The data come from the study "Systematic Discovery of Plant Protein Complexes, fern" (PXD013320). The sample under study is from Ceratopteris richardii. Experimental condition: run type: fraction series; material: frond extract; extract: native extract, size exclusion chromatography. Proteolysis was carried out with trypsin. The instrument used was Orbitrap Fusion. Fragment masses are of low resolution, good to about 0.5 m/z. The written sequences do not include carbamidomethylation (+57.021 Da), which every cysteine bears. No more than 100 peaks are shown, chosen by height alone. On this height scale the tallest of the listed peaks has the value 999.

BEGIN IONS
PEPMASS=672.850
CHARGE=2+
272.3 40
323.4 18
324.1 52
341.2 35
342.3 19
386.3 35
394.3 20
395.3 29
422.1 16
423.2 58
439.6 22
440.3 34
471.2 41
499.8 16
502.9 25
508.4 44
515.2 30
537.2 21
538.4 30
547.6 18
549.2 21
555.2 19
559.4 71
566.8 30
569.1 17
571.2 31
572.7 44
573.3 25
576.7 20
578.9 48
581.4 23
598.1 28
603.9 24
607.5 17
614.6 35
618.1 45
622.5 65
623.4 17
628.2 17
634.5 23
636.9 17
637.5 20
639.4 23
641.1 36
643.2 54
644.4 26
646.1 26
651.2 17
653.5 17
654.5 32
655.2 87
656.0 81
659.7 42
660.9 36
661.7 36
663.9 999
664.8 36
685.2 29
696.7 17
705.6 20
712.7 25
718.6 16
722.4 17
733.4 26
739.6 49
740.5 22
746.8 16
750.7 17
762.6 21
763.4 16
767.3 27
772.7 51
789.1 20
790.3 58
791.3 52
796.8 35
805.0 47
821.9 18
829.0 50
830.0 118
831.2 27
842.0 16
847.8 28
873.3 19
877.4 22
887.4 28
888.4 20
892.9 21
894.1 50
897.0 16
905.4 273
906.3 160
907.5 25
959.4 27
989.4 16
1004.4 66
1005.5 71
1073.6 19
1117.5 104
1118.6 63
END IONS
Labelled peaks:
- y3, 386.3
- y4, 515.2
- y5, 643.2
- y6, 790.3
- y7, 905.4
- y8, 1004.4
- y9, 1117.5
- b3, 341.2
- b4, 440.3
- b8, 959.4
- y7-18, 887.4
- b3-17, 324.1
- b4-17, 423.2
- b5-18, 537.2
- parent-18^2, 663.9
- y5 isotope, 644.4
- y7-18 isotope, 888.4
- y7 isotope, 906.3
- y9 isotope, 1118.6
Match: QVLVDFQENPR
Assignment confidence: very strong, 99%
Lower-ranked matches: none found
Calculated mass: 1343.6834 Da
Backbone bonds with an ion: 7 of 10
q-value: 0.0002
Protein's organism: Ceratopteris richardii
Measured neutral mass: 1343.685 Da
Residues whose order the peaks leave open: Q1-V2, N9-R11